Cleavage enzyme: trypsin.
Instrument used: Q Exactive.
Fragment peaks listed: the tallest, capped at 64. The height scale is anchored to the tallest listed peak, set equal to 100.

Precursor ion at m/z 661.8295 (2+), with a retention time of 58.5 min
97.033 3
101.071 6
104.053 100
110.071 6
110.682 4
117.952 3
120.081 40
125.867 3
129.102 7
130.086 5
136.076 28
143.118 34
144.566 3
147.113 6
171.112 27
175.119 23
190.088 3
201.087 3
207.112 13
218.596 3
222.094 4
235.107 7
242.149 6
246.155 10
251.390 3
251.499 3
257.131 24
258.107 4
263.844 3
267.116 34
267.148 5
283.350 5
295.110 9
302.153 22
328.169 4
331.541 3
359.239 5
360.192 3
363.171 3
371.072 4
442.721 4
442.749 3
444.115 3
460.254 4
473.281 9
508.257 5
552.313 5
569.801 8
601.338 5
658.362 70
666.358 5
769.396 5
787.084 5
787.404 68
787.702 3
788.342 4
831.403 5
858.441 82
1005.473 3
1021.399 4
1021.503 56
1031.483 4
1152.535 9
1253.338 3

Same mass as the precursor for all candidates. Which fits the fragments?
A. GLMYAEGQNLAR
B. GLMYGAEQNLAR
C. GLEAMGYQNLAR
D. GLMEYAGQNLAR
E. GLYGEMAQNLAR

A fits best.

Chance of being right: 0.99
Peaks accounted for:
175.119  y1+
246.155  y2+
359.239  y3+
473.281  y4+
601.338  y5+
658.362  y6+
787.404  y7+
858.441  y8+
1021.503  y9+
1152.535  y10+
171.112  b2+
302.153  b3+
769.396  y7-H2O+
143.118  a2+
201.087  int. AE
207.112  int. YA-CO
235.107  int. YA
258.107  int. AEG
267.116  int. MY-CO
295.110  int. MY
101.071  Imm-Q
104.053  Imm-M
136.076  Imm-Y